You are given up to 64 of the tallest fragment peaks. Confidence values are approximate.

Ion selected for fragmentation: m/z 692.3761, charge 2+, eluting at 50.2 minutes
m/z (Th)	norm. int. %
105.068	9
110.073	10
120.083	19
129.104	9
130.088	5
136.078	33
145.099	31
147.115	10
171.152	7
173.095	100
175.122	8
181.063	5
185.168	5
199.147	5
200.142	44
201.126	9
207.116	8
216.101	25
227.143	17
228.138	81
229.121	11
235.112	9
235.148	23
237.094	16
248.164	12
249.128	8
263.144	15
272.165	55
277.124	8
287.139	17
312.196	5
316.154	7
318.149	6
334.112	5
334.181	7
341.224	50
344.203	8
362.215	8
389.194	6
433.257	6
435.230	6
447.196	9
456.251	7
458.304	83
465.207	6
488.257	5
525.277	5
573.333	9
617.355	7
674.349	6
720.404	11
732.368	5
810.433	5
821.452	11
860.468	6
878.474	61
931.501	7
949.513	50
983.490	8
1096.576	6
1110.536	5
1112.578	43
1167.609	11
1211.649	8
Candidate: TAVYAGTFDPLTK, strong, 90%
Source protein: Phosphopantetheine adenylyltransferase (coaD, A0A291C119)
Position in protein: 5-17
Taxon: Brochothrix thermosphacta
Neutral mass: 1382.738 Da
Order taken from the database: T1-A2, P10-L11
Annotation: 120.083 -> imm. F; 129.104 -> y(1)-H2O; 130.088 -> y(1)-NH3; 136.078 -> imm. Y; 145.099 -> a(2); 147.115 -> y(1); 173.095 -> b(2); 207.116 -> YA-CO internal; 235.112 -> YA internal; 235.148 -> VY-CO internal; 248.164 -> y(2); 249.128 -> TF internal; 263.144 -> VY internal; 272.165 -> b(3); 312.196 -> PLT internal; 334.181 -> AVY internal; 435.230 -> b(4); 458.304 -> y(4); 488.257 -> b(5)-H2O; 573.333 -> y(5); 720.404 -> y(6); 821.452 -> y(7); 860.468 -> y(8)-H2O; 878.474 -> y(8); 931.501 -> y(9)-H2O; 949.513 -> y(9); 1112.578 -> y(10); 1211.649 -> y(11)

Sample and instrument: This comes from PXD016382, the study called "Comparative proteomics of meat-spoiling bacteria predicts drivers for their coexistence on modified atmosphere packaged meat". Recorded for this sample: material: bacterial cells; medium: meat simulation medium; time: exponential growth phase. Cleavage enzyme: trypsin. Tandem mass spectra were obtained on Q Exactive HF-X by means of HCD fragmentation.